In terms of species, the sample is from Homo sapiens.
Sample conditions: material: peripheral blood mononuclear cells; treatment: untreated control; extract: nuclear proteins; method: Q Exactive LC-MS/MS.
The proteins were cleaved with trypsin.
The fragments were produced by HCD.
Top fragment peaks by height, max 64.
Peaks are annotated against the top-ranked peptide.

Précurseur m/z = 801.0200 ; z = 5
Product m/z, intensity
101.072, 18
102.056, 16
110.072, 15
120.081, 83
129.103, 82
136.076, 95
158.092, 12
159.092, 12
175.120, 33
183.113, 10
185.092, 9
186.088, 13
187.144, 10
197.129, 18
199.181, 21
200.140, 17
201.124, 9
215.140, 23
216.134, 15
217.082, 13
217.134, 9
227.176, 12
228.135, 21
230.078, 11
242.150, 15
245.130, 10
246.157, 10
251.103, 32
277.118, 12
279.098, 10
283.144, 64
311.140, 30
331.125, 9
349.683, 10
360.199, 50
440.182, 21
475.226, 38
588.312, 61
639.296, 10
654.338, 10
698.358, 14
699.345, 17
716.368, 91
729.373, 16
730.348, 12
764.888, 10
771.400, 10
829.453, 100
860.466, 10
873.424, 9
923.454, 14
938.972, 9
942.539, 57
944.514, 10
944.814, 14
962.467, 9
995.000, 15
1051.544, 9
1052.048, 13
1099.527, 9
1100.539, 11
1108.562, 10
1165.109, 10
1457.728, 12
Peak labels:
* 101.072 = imm. Q
* 136.076 = imm. Y
* 158.092 = y1-NH3
* 175.120 = y1
* 186.088 = NA internal
* 187.144 = TI-CO internal
* 197.129 = TI-H2O internal
* 199.181 = IL-CO internal
* 200.140 = LN-CO internal
* 215.140 = TI internal
* 216.134 = SK internal
* 217.082 = TD internal
* 227.176 = IL internal
* 228.135 = LN internal
* 230.078 = DN internal
* 242.150 = QI internal
* 246.157 = y2
* 251.103 = a2
* 279.098 = b2
* 331.125 = TDN internal
* 349.683 = y6-H2O 2+
* 360.199 = y3
* 475.226 = y4
* 588.312 = y5
* 698.358 = y6-H2O
* 699.345 = y6-NH3
* 716.368 = y6
* 829.453 = y7
* 942.539 = y8
* 995.000 = b16 2+
* 1051.544 = b17 2+
* 1052.048 = b17 2+ iso1
* 1108.562 = b18 2+
* 1165.109 = b19 2+
Call: DYSKYYKTIDDLKNQILNLTTDNANILLQIDNAR via the M+1 peak
Assignment confidence: 85%
PTMs: none
Molecular formula: C176H283N47O59
Protein's organism: Homo sapiens